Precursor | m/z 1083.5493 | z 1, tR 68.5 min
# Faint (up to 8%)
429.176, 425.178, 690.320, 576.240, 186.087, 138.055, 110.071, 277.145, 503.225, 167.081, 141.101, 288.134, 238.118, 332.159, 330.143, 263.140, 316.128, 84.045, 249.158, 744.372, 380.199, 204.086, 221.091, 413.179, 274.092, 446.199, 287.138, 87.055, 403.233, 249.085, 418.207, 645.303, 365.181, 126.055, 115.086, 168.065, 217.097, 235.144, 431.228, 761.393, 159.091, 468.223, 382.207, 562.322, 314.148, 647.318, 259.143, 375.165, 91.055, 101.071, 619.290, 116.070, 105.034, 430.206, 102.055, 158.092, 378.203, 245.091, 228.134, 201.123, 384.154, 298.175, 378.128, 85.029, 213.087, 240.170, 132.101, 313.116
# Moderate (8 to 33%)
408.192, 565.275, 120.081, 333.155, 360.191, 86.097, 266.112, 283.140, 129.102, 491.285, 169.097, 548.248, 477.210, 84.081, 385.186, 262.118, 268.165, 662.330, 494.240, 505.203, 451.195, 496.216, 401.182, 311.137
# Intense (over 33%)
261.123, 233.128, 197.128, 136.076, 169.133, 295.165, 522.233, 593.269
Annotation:
132.101,y1
295.165,y2
491.285,y4
562.322,y5
261.123,b2
408.192,b3
522.233,b4
593.269,b5
690.320,b6
505.203,b4-NH3
576.240,b5-NH3
233.128,a2
380.199,a3
494.240,a4
565.275,a5
662.330,a6
141.101,int AP-CO
158.092,int NA-CO
169.097,int AP
169.133,int PV-CO
186.087,int NA
197.128,int PV
235.144,int VY-CO
262.118,int FN
263.140,int VY
268.165,int APV
283.140,int NAP
311.137,int YF
333.155,int FNA
360.191,int PVY
382.207,int NAPV
425.178,int YFN
430.206,int FNAP
431.228,int APVY
496.216,int YFNA
86.097,L/I immonium
87.055,N immonium
120.081,F immonium
136.076,Y immonium
ID: PYFNAPVYL
Posterior probability: 0.99
Next best: nothing close
Modified residues: none | Precursor error: -1.5 ppm | Intensity explained: 73% | Bonds covered: 7 of 8 | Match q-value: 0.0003 | Organism: Homo sapiens | Measured neutral mass: 1082.542 Da | Order not shown by the fragments: P1-Y2

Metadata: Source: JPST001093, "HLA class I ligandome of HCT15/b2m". The material is from Homo sapiens. These peptides were analyzed without prior protease digestion. These spectra were measured on Q Exactive.